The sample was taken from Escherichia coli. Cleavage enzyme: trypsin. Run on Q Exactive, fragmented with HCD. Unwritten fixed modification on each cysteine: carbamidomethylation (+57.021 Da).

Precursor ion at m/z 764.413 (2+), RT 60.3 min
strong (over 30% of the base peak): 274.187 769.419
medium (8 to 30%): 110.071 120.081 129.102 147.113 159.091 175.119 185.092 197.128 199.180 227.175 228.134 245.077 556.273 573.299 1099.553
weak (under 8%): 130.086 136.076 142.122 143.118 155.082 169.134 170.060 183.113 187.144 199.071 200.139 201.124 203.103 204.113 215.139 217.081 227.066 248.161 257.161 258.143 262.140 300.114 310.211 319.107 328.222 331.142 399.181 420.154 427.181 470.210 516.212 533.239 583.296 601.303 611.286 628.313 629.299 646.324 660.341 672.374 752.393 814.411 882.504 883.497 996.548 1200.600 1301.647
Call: EDISLLANHFLQK
P(correct): 90%
Modifications: none; Molecular formula: C69H110N18O21; Theoretical neutral mass: 1526.8093 Da; Explained intensity: 17%; Backbone bonds with an ion: 3 of 12; Species: Escherichia coli; Stretches of unproven order: E1-D2, I3-N8, H9-Q12
Fragment matches: 110.07 is immonium H, 120.08 is immonium F, 129.10 is y1-H2O+, 130.09 is y1-NH3+, 147.11 is y1+, 217.08 is a2+, 227.07 is b2-H2O+, 245.08 is b2+, 257.16 is y2-H2O+, 258.14 is y2-NH3+, 427.18 is b4-H2O+, 672.37 is y5+